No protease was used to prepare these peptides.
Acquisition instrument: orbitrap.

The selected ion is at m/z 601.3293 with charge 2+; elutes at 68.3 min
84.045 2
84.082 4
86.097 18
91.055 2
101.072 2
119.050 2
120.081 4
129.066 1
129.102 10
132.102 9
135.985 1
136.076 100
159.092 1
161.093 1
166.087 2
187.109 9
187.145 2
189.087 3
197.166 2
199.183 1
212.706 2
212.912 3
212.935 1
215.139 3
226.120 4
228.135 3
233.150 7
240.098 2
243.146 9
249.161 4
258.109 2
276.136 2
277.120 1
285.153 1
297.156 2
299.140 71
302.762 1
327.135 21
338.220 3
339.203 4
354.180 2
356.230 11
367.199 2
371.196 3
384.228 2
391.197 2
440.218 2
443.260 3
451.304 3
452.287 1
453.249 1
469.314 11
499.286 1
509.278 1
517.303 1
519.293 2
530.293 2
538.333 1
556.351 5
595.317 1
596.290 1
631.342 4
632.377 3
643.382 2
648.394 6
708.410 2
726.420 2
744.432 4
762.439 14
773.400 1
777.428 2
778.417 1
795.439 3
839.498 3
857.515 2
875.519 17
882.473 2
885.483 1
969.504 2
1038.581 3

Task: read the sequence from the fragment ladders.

The precursor, m/z 601.3293 with charge state 2+, has neutral mass 1200.644 Da.

y series, C-terminal end first, starting from the mass of water plus a proton (19.018):
y1 132.102: +113.084 = L/I
y2 233.150: +101.048 = T
y 648.394: +415.244 = a gap, left open
y 762.439: +114.045 = N
y 875.519: +113.080 = L/I
y 1038.581: +163.062 = Y
Last y -> MH+ (whole peptide): 163.07 = Y

Reading the b ions from the N-terminus, with a proton (1.007) as the start:
b2 327.135: +326.128 = a gap consistent with Y + Y
b3 440.218: +113.083 = L/I
b 795.439: +355.221 = a gap, left open
b 882.473: +87.034 = S
b 969.504: +87.031 = S
Final b -> MH+ less water: 214.14 = a gap (could be L/I + T, in either order)

The complement of y 648.394 lies 241.17 from b 795.439: a gap (could be K + L/I, in either order)

These steps get as far as YYLN[241.17 Da]SSTL, leaving the gaps open. Leu and Ile weigh the same, so both are written L.

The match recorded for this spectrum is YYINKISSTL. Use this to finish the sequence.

Gap 241.17 -> KI (241.179)
The peptide's calculated mass is 1200.639 Da.

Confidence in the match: confident, 99%
Matched peaks: 84.082 [imm. K-17], 86.097 [imm. L/I], 132.102 [y1], 136.076 [imm. Y], 161.093 [internal-ST-28], 189.087 [internal-ST], 215.139 [y2-18], 228.135 [internal-IN], 233.150 [y2], 243.146 [internal-NK], 299.140 [a2], 327.135 [b2], 356.230 [internal-INK], 391.197 [internal-YIN], 440.218 [b3], 443.260 [internal-NKIS], 469.314 [internal-INKI], 519.293 [internal-YINK], 648.394 [y6], 744.432 [y7-18], 762.439 [y7], 777.428 [b6-18], 778.417 [b6-17], 795.439 [b6], 857.515 [y8-18], 875.519 [y8], 882.473 [b7], 969.504 [b8], 1038.581 [y9]